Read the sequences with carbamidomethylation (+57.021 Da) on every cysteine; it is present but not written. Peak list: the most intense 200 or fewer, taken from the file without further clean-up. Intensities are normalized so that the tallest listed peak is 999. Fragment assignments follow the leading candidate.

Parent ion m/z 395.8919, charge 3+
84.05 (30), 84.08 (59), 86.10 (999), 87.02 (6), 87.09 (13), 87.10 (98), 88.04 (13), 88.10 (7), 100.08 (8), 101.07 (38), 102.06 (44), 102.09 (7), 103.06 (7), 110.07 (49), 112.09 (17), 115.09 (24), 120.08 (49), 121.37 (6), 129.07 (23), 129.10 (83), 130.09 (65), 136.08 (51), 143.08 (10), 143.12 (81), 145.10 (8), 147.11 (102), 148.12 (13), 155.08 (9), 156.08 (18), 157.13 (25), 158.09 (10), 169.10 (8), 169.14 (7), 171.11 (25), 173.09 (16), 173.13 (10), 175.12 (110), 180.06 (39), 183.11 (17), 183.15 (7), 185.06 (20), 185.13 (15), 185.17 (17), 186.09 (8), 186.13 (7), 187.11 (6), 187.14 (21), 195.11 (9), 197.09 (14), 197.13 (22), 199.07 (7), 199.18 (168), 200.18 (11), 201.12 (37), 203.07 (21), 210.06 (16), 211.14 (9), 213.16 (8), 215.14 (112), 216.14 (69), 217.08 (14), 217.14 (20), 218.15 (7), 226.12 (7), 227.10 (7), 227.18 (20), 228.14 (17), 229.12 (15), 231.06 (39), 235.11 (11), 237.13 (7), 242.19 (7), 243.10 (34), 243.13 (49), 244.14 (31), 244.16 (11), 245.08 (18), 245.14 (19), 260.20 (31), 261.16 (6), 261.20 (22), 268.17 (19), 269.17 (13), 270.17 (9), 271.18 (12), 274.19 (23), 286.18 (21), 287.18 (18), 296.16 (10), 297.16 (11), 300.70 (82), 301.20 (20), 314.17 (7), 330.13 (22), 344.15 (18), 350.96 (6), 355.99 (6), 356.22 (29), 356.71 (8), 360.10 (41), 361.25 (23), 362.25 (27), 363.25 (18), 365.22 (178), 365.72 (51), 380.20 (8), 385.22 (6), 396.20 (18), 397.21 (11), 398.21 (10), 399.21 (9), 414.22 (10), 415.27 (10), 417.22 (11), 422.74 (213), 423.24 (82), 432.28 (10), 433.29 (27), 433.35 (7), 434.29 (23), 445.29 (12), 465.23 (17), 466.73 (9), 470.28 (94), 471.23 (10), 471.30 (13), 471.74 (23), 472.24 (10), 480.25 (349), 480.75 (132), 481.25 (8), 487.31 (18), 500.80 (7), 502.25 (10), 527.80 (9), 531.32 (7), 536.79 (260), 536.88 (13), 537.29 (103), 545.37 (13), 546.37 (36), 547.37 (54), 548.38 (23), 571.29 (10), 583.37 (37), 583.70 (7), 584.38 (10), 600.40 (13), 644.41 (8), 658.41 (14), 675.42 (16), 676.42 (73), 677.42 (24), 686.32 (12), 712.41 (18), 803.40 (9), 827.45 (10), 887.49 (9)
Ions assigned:
| m/z | ion |
|---|---|
| 84.05 | Imm-E-H2O |
| 86.10 | Imm-L/I |
| 87.10 | Imm-L/I isotope |
| 88.04 | Imm-D |
| 88.10 | Imm-L/I 2nd isotope |
| 102.06 | Imm-E |
| 103.06 | Imm-E isotope |
| 112.09 | Imm-R-NH3 |
| 143.12 | int IG-CO |
| 158.09 | y1-NH3 |
| 171.11 | int IG |
| 175.12 | y1 |
| 199.18 | a2 |
| 200.18 | a2 isotope |
| 201.12 | int LD-CO |
| 203.07 | int DD-CO |
| 215.14 | int EI-CO |
| 217.08 | int DE-CO |
| 227.18 | b2 |
| 229.12 | int LD |
| 231.06 | int DD |
| 243.13 | int EI |
| 244.16 | y4++ |
| 245.08 | int DE |
| 274.19 | y2 |
| 300.70 | y5++ |
| 301.20 | y5++ isotope |
| 344.15 | int LDD |
| 356.22 | y6-H2O++ |
| 356.71 | y6-NH3++ |
| 360.10 | int DDE |
| 365.22 | y6++ |
| 365.72 | y6++ isotope |
| 414.22 | y7-NH3++ |
| 422.74 | y7++ |
| 423.24 | y7++ isotope |
| 470.28 | y4-NH3 |
| 471.74 | y8-NH3++ |
| 472.24 | y8-NH3++ isotope |
| 480.25 | y8++ |
| 480.75 | y8++ isotope |
| 481.25 | y8++ 2nd isotope |
| 487.31 | y4 |
| 536.79 | y9++ |
| 537.29 | y9++ isotope |
| 583.37 | y5-NH3 |
| 584.38 | y5-NH3 isotope |
| 600.40 | y5 |
| 712.41 | y6-NH3 |
| 827.45 | y7-NH3 |
Match: LLDDEIGRVR
How sure: 99%
Chemical formula: C50H88N16O17; Theoretical neutral mass: 1184.6513 Da; Precursor error: +2.1 ppm; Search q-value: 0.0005; Taxon: Caenorhabditis elegans; Order taken from the database: G7-R8

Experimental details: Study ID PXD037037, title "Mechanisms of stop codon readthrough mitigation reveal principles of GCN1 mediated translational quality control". Organisms in this study: Caenorhabditis elegans and Homo sapiens. The study examines how metazoan cells clear proteins made by stop codon readthrough into the 3′UTR, involving the BAG6 chaperone complex and the ribosome collision sensor GCN1. Proteomics covers affinity pull-downs (GFP-Trap interactome and mRNA pull-down of a YFP reporter) from C. elegans and samples from human HEK293 cells. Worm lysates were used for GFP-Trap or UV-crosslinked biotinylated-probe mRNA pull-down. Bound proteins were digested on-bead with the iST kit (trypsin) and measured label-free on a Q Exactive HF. Proteins were digested with trypsin. For these measurements the instrument was Q Exactive HF and fragmentation was done by HCD.